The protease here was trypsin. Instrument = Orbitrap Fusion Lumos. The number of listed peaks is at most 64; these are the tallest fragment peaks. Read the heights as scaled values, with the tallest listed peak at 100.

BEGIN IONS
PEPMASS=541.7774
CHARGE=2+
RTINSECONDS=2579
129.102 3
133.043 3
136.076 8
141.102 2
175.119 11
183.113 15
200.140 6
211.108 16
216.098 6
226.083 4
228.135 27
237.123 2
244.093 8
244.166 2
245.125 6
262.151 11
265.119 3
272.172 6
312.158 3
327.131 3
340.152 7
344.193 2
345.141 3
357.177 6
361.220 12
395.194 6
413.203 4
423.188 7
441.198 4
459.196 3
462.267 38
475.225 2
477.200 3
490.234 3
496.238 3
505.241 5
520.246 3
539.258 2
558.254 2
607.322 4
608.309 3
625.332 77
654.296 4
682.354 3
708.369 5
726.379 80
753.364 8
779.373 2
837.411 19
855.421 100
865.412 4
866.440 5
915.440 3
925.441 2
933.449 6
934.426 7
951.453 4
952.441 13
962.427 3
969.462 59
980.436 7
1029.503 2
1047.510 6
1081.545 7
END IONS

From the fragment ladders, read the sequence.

For precursor m/z 541.7774 and charge 2+: neutral mass 1081.540 Da.

y ions in order from the C-terminus, measured from water plus a proton (19.018):
y1 175.119: +156.101 = R
y2 262.151: +87.032 = S
y3 361.220: +99.069 = V
y4 462.267: +101.047 = T
y5 625.332: +163.065 = Y
y6 726.379: +101.047 = T
y7 855.421: +129.042 = E
y8 969.462: +114.041 = N
Step from the final y ion to the whole peptide (MH+): 113.09 = L/I

b series, read from the N-terminus, starting from a proton (1.007):
b2 228.135: +227.128 = a gap (could be A + R, or L/I + N, or Q + V, in either order)
b3 357.177: +129.042 = E

Record: peptide LNETYTVSR, matched; mass 1081.540 Da, calculated. The ladders do not distinguish L from I.

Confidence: very strong, 99%
Peak annotations: 175.119: y(1); 262.151: y(2); 361.220: y(3); 462.267: y(4); 625.332: y(5); 726.379: y(6); 855.421: y(7); 969.462: y(8); 228.135: b(2); 357.177: b(3); 245.125: y(2)-NH3; 344.193: y(3)-NH3; 607.322: y(5)-H2O; 608.309: y(5)-NH3; 708.369: y(6)-H2O; 837.411: y(7)-H2O; 951.453: y(8)-H2O; 952.441: y(8)-NH3; 211.108: b(2)-NH3; 340.152: b(3)-NH3; 441.198: b(4)-NH3; 200.140: a(2); 216.098: internal-NE-CO; 226.083: internal-NE-H2O; 237.123: internal-TY-CO; 244.093: internal-NE; 265.119: internal-TY; 327.131: internal-NET-H2O; 345.141: internal-NET; 136.076: imm Y